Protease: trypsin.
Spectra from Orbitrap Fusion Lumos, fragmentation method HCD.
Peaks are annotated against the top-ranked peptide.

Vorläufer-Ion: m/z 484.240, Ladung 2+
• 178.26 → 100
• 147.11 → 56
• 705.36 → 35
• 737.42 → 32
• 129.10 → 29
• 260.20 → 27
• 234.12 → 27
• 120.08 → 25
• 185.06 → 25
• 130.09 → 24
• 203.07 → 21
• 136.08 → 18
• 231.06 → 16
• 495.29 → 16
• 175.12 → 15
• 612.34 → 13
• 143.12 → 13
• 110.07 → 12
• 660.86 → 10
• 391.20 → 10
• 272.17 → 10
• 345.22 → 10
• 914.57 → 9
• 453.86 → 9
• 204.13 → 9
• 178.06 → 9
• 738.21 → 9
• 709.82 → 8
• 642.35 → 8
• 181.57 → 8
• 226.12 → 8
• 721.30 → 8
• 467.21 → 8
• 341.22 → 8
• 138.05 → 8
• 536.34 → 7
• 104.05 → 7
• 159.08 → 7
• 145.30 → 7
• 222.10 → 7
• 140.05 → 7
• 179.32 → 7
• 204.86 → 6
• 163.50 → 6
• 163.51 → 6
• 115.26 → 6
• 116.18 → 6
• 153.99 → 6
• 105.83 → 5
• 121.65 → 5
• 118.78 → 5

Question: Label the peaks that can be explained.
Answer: 147.11 (y1 +K), 260.20 (y2 +I), 536.34 (y4 +LY), 737.42 (y6 +SN), 231.06 (b2 +DD), 129.10 (y1-H2O), 130.09 (y1-NH3), 203.07 (a2), 391.20 (int NLY), 136.08 (Imm-Y)

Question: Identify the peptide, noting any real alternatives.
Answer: DDSNLYIK
Est. probability: 0.90

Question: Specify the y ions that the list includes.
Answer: y1, y2, y4 and y6.

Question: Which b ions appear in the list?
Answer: b2.

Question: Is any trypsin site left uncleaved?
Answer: Zero missed sites.

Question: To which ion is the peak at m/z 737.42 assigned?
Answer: m/z 737.42 represents y6, namely the last 6 residues (SNLYIK), charge 1+.